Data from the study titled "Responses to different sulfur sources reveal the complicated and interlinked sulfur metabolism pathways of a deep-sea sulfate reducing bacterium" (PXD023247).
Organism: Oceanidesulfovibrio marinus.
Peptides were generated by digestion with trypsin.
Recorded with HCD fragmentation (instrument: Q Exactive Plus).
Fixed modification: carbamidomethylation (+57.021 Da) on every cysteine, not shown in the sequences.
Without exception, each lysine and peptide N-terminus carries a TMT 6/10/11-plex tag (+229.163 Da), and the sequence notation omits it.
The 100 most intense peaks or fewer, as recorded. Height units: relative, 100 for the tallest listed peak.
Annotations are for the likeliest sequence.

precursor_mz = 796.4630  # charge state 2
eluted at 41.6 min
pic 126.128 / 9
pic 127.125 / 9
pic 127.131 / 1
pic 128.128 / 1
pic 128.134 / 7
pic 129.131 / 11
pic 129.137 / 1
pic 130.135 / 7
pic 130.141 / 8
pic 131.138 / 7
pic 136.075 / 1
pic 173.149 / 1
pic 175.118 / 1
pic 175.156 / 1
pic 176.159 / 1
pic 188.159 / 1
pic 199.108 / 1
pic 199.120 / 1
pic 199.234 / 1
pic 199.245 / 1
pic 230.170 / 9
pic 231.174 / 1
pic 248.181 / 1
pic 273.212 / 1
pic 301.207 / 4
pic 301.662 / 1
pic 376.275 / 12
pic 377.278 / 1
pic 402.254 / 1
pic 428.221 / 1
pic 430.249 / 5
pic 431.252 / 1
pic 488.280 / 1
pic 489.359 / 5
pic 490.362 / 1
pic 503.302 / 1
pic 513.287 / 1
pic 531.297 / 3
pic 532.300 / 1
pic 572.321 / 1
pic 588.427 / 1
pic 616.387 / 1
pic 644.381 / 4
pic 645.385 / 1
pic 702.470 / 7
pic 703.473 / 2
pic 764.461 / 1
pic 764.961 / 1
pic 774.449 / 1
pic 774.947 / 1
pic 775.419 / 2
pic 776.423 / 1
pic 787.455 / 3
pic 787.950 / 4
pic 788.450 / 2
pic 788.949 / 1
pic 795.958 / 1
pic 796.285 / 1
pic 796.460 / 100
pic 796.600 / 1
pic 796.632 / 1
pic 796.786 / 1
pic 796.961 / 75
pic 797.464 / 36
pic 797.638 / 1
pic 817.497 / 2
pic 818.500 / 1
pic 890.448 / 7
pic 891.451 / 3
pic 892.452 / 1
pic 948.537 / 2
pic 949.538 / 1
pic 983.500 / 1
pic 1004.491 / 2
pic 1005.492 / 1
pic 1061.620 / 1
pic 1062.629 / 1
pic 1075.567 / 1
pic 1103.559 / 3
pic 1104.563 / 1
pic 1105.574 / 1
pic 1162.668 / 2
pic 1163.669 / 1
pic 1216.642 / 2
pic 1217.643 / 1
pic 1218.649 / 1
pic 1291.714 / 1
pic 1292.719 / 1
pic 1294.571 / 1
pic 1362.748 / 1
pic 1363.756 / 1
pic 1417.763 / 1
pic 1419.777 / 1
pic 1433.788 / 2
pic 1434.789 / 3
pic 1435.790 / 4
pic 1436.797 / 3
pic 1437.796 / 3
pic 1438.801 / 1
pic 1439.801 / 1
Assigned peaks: 126.128 (reporter ion) | 127.125 (reporter ion) | 127.131 (reporter ion) | 128.128 (reporter ion) | 128.134 (reporter ion) | 129.131 (reporter ion) | 129.137 (reporter ion) | 130.135 (reporter ion) | 130.141 (reporter ion) | 131.138 (reporter ion) | 230.170 (cleaved tag) | 231.174 (cleaved tag 13C) | 273.212 (a1) | 301.207 (b1) | 376.275 (y1) | 377.278 (y1 13C) | 402.254 (a2) | 430.249 (b2) | 431.252 (b2 13C) | 489.359 (y2) | 490.362 (y2 13C) | 503.302 (a3) | 513.287 (b3-H2O) | 531.297 (b3) | 532.300 (b3 13C) | 588.427 (y3) | 616.387 (a4) | 644.381 (b4) | 645.385 (b4 13C) | 702.470 (y4) | 703.473 (y4 13C) | 775.419 (b5) | 776.423 (b5 13C) | 787.455 (precursor-H2O 2+) | 787.950 (precursor-NH3 2+) | 788.450 (precursor-NH3 2+ 13C) | 788.949 (precursor-NH3 2+ 13C2) | 796.460 (precursor 2+) | 817.497 (y5) | 818.500 (y5 13C) | 890.448 (b6) | 891.451 (b6 13C) | 892.452 (b6 13C2) | 948.537 (y6) | 949.538 (y6 13C) | 1004.491 (b7) | 1005.492 (b7 13C) | 1061.620 (y7) | 1062.629 (y7 13C) | 1075.567 (a8) | 1103.559 (b8) | 1104.563 (b8 13C) | 1105.574 (b8 13C2) | 1162.668 (y8) | 1163.669 (y8 13C) | 1216.642 (b9) | 1217.643 (b9 13C) | 1218.649 (b9 13C2) | 1291.714 (y9) | 1292.719 (y9 13C)
Plausible peptides: {"AETLMDNVIK": "99%"}
Modifications: only the fixed ones; Mass error: +3.6 ppm; Explained intensity: 65%; Organism: Oceanidesulfovibrio marinus; Neutral mass: 1590.911 Da; Residues whose order the peaks leave open: none